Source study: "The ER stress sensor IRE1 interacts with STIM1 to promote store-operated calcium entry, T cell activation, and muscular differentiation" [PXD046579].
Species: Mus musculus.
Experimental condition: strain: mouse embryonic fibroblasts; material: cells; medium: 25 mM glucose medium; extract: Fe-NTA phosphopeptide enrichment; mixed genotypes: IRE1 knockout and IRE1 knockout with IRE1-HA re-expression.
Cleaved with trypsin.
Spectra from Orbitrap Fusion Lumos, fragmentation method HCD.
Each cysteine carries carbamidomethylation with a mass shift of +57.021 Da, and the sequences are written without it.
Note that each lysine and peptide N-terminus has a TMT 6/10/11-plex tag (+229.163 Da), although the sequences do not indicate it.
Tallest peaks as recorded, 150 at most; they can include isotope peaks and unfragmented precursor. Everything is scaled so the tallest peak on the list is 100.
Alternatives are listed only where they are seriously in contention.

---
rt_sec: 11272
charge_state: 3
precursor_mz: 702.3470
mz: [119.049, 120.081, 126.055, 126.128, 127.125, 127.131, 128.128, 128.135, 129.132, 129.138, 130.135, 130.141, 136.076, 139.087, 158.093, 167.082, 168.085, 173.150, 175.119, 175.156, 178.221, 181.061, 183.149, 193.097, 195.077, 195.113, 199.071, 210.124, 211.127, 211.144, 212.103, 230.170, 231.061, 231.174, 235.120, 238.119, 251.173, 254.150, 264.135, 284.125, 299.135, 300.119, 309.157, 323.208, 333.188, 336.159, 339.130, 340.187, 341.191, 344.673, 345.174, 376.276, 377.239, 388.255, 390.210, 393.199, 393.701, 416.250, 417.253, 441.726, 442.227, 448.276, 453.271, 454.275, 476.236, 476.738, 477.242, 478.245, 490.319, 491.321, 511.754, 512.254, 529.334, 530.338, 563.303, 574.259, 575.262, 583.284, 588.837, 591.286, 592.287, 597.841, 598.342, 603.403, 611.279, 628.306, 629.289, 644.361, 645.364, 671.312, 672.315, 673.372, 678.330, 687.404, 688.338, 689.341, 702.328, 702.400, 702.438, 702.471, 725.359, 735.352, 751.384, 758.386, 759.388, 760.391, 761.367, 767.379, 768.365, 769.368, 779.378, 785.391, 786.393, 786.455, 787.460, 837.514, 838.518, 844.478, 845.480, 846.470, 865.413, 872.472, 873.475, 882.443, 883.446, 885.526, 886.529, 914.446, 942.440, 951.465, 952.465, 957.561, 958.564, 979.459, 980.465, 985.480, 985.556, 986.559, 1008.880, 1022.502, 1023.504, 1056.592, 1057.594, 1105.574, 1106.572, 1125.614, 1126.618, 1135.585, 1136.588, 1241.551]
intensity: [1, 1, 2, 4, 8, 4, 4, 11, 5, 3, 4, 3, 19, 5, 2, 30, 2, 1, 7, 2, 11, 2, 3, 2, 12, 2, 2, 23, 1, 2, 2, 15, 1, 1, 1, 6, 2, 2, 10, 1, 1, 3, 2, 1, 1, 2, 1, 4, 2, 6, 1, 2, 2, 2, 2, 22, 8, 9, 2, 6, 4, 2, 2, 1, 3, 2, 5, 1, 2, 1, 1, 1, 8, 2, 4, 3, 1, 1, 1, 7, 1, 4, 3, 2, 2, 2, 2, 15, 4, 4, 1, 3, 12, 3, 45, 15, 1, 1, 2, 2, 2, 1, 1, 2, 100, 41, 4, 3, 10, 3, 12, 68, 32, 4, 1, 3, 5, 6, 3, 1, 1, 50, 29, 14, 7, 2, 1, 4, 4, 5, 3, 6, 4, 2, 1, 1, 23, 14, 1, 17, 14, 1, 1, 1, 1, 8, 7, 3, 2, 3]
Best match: WLDDLLAS[Phospho]PPPNSGSAR, 0.99
Formula: C87[13C]4H143N23[15N]O31P | Monoisotopic mass: 2104.0193 Da | Cleavages seen: 15 of 16 | Source protein: 182 kDa tankyrase-1-binding protein (Tnks1bp1, P58871) | Location: 685-701 | Stretches of unproven order: S15-A16
Matched peaks: {"175.119": "y1", "333.188": "y3", "390.210": "y4", "477.242": "y5", "591.286": "y6", "688.338": "y7", "344.673": "y7^2", "785.391": "y8", "393.199": "y8^2", "882.443": "y9", "441.726": "y9^2", "416.250": "b1", "529.334": "b2", "644.361": "b3", "759.388": "b4", "872.472": "b5", "985.556": "b6", "1056.592": "b7", "158.093": "y1-NH3", "574.259": "y6-NH3", "671.312": "y7-NH3", "336.159": "y7-NH3^2", "767.379": "y8-H2O", "768.365": "y8-NH3", "865.413": "y9-NH3", "951.465": "y10-H3PO4", "476.236": "y10-H3PO4^2", "1022.502": "y11-H3PO4", "511.754": "y11-H3PO4^2", "1135.585": "y12-H3PO4", "1125.614": "b8-H3PO4", "388.255": "a1", "844.478": "a5", "957.561": "a6", "195.113": "internal PP", "212.103": "internal PN", "231.061": "internal DD", "299.135": "internal PNS", "309.157": "internal PPN", "230.170": "whole tag", "126.128": "reporter", "127.125": "reporter", "127.131": "reporter", "128.128": "reporter", "128.135": "reporter", "129.132": "reporter", "129.138": "reporter", "130.135": "reporter", "130.141": "reporter", "231.174": "whole tag isotope", "345.174": "y7^2 isotope", "393.701": "y8^2 isotope", "417.253": "b1 isotope", "442.227": "y9^2 isotope", "476.738": "y10-H3PO4^2 isotope", "478.245": "y5 isotope", "512.254": "y11-H3PO4^2 isotope", "530.338": "b2 isotope", "575.262": "y6-NH3 isotope", "592.287": "y6 isotope", "645.364": "b3 isotope", "672.315": "y7-NH3 isotope", "689.341": "y7 isotope", "760.391": "b4 isotope", "769.368": "y8-NH3 isotope", "786.393": "y8 isotope", "845.480": "a5 isotope", "873.475": "b5 isotope", "883.446": "y9 isotope", "952.465": "y10-H3PO4 isotope", "958.564": "a6 isotope", "986.559": "b6 isotope", "1023.504": "y11-H3PO4 isotope", "1057.594": "b7 isotope", "1126.618": "b8-H3PO4 isotope", "1136.588": "y12-H3PO4 isotope"}